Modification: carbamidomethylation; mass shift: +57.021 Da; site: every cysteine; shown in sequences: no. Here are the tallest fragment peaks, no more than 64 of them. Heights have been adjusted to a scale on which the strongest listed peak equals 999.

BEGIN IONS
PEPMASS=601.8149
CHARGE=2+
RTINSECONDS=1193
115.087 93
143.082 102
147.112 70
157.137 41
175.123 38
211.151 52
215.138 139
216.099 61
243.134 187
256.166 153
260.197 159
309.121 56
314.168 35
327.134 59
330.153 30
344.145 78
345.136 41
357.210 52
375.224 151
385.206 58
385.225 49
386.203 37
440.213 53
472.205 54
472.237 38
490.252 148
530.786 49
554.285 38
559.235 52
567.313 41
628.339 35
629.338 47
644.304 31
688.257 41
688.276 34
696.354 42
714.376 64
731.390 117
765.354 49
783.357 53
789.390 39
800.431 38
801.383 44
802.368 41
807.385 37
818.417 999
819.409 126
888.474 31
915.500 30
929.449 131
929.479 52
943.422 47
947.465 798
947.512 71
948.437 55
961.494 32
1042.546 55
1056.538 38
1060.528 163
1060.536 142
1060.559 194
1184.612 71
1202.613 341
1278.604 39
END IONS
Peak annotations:
a2: 115.09
b2: 143.08
y1: 147.11
int(LE-CO): 215.14
int(SQ): 216.10
int(LE): 243.13
b3: 256.17
y2: 260.20
int(ALE): 314.17
int(LDD): 344.15
y3-H2O: 357.21
y3: 375.22
b4: 385.21
int(QLDD): 472.21
b5: 472.24
y4: 490.25
y9 2+: 530.79
b7-NH3: 696.35
y6-NH3: 714.38
y6: 731.39
y7-H2O: 800.43
y7: 818.42
y8-H2O: 929.45
b9: 943.42
y8: 947.47
y9-H2O: 1042.55
b10: 1056.54
y9: 1060.56
Putative peptide: AALESQLDDLK
Match probability: 0.99
Modifications: none; Formula: C51H87N13O20; Bond coverage: 8 of 10; Order taken from the database: Q6-L7

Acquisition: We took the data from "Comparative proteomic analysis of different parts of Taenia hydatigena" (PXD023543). The origin of the sample is Taenia hydatigena. Cleavage enzyme: trypsin. MS instrument: TripleTOF 5600.